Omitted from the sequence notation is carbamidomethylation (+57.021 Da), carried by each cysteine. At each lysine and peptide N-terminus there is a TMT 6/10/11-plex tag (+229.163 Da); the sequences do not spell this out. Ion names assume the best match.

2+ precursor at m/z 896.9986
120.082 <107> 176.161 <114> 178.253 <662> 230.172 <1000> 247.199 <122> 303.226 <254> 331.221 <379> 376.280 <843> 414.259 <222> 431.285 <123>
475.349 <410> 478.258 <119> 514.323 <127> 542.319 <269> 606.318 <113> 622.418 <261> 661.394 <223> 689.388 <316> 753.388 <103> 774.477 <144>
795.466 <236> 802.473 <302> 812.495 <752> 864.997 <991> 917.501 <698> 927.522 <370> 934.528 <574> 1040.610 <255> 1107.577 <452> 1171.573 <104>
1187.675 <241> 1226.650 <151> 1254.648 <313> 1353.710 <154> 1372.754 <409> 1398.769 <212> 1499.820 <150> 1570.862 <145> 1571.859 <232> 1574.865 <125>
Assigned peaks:
- F immonium, 120.082
- cleaved tag, 230.172
- a1, 303.226
- b1, 331.221
- y1, 376.280
- b2-CH4SO, 414.259
- y2, 475.349
- b2, 478.258
- b3-CH4SO, 542.319
- b3, 606.318
- y3, 622.418
- b4-CH4SO, 689.388
- b4, 753.388
- y4-NH3, 795.466
- b5-CH4SO, 802.473
- y4, 812.495
- prec-CH4SO++, 864.997
- b6-CH4SO, 917.501
- y5, 927.522
- y6, 1040.610
- b7-CH4SO, 1107.577
- b7, 1171.573
- y7, 1187.675
- b8-CH4SO, 1254.648
- b9-CH4SO, 1353.710
- y9-CH4SO, 1398.769
Best candidate: TM(ox)QFLDW(kyn)FVK
Probability correct: 0.90
Chemical formula: C79[13C]8H131N15[15N]2O21S; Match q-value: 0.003; Source protein: Ferritin (Dhaf_2260, B8FST0); Residues: 116-125; Observed mass: 1791.983 Da; Order not shown by the fragments: none

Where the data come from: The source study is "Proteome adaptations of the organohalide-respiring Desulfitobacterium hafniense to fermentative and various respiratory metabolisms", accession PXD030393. Biological source: Desulfitobacterium hafniense DCB-2. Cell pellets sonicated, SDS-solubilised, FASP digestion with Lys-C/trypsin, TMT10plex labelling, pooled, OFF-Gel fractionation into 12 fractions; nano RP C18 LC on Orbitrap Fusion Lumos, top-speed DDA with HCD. Protease for the digest: trypsin. Spectra were recorded on Orbitrap Fusion Lumos using HCD fragmentation.